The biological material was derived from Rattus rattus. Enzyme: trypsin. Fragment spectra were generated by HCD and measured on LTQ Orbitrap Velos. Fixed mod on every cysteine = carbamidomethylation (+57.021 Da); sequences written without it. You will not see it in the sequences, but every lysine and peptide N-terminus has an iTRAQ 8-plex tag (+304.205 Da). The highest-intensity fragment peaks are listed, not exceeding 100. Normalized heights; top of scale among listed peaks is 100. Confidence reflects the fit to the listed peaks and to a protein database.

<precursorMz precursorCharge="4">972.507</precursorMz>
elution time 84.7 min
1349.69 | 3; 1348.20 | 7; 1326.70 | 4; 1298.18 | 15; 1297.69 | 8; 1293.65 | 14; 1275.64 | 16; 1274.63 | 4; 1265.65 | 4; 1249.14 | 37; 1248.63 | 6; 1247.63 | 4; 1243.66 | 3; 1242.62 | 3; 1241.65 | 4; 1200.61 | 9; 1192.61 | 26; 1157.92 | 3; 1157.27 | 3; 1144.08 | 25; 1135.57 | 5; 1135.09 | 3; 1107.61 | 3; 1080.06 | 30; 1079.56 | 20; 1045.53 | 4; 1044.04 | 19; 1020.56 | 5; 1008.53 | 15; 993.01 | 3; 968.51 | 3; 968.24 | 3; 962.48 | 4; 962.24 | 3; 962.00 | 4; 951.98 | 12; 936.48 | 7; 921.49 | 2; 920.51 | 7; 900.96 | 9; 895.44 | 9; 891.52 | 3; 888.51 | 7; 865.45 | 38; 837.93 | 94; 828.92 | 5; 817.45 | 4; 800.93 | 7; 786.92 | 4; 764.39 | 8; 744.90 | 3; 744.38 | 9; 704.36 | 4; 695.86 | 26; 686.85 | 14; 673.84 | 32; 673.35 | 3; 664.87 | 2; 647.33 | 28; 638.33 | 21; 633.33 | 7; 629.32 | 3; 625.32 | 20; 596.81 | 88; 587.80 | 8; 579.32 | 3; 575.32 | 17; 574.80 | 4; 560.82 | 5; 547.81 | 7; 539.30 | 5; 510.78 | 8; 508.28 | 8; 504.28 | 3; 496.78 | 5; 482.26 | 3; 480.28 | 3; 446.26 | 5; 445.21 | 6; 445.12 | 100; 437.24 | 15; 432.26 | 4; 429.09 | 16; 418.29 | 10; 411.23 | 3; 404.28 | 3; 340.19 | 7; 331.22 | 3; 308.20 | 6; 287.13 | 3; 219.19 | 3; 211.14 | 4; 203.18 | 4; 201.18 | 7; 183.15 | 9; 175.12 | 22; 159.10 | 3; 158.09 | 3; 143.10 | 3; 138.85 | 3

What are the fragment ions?
| m/z | ion |
|---|---|
| 837.93 | y14++ |
| 596.81 | b8++ |
| 865.45 | b13++ |
| 1249.14 | y22++ |
| 1080.06 | y19++ isotope |
| 647.33 | b9++ |
| 1192.61 | b8 |
| 695.86 | b10++ |
| 1144.08 | y20++ |
| 175.12 | y1 |
| 638.33 | b9-H2O++ |
| 1079.56 | y19++ |
| 1044.04 | y18++ |
| 575.32 | y5 |
| 1275.64 | b9-H2O |
| 1008.53 | y17++ |
| 1298.18 | b21-H2O++ |
| 437.24 | int. PPIE |
| 1293.65 | b9 |
| 686.85 | b10-H2O++ |
| 951.98 | y16++ |
| 418.29 | b1 |
| 183.15 | int. PI-CO |
| 744.38 | b11++ |
| 1200.61 | y21++ |
| 895.44 | y15++ |
| 900.96 | b14++ |
| 764.39 | y13++ |
| 1297.69 | y23++ |
| 510.78 | b6++ |
| 587.80 | b8-H2O++ |
| 508.28 | int. PPIEA |
| 936.48 | b15++ |
| 340.19 | int. PIE |
| 800.93 | b12++ |
| 1348.20 | y24++ |
| 308.20 | int. PPI |
| 828.92 | y14-H2O++ |
| 446.26 | b5++ |
| 1135.57 | y20-NH3++ |
| 1020.56 | b6 |
| 539.30 | b7++ |
| 211.14 | int. PI |
| 817.45 | y7 |
| 1274.63 | y11 |
| 704.36 | y6 |
| 579.32 | int. PPIEAA |
| 891.52 | b5 |
| 968.51 | prec-NH3++++ isotope |
| 1135.09 | y20-H2O++ |
| 411.23 | int. PIEA |
| 993.01 | b16++ |
| 287.13 | y2-NH3 |
| 968.24 | prec-NH3++++ |
| 158.09 | y1-NH3 |
| 504.28 | y4 |
| 482.26 | int. PIEAA |
| 331.22 | b3++ |

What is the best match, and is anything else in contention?
LSRTEEGDTPPIEAALLDFPREQEALEATVER
Probability correct: 99%
Also possible: nothing close